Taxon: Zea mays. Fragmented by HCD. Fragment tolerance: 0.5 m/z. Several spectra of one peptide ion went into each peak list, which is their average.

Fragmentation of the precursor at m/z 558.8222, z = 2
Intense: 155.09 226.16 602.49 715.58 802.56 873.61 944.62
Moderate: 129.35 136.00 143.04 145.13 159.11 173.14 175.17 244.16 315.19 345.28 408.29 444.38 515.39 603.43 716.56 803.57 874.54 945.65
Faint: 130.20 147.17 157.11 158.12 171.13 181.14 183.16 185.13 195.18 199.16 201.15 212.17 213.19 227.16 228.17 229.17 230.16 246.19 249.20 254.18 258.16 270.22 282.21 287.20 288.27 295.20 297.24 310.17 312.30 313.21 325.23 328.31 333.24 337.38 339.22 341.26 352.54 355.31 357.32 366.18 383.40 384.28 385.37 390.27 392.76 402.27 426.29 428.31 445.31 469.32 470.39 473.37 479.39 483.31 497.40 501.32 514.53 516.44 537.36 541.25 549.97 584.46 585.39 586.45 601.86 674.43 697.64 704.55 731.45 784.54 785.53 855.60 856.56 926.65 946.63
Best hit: ATAASLSAVVAR
Confidence: 0.99
Other contenders: none found
Formula: C47H85N15O16; Share of listed intensity explained: 69%
Fragment ions: 175.17 (y1) | 246.19 (y2) | 345.28 (y3) | 444.38 (y4) | 602.49 (y6) | 715.58 (y7) | 802.56 (y8) | 873.61 (y9) | 944.62 (y10) | 173.14 (b2) | 244.16 (b3) | 315.19 (b4) | 402.27 (b5) | 158.12 (y1-NH3) | 228.17 (y2-H2O) | 328.31 (y3-NH3) | 784.54 (y8-H2O) | 855.60 (y9-H2O) | 926.65 (y10-H2O) | 155.09 (b2-H2O) | 226.16 (b3-H2O) | 297.24 (b4-H2O) | 384.28 (b5-H2O) | 145.13 (a2) | 287.20 (a4) | 515.39 (y5 or b6) | 385.37 (b5-H2O iso1) | 445.31 (y4 iso1) | 603.43 (y6 iso1) | 716.56 (y7 iso1) | 803.57 (y8 iso1) | 874.54 (y9 iso1) | 945.65 (y10 iso1)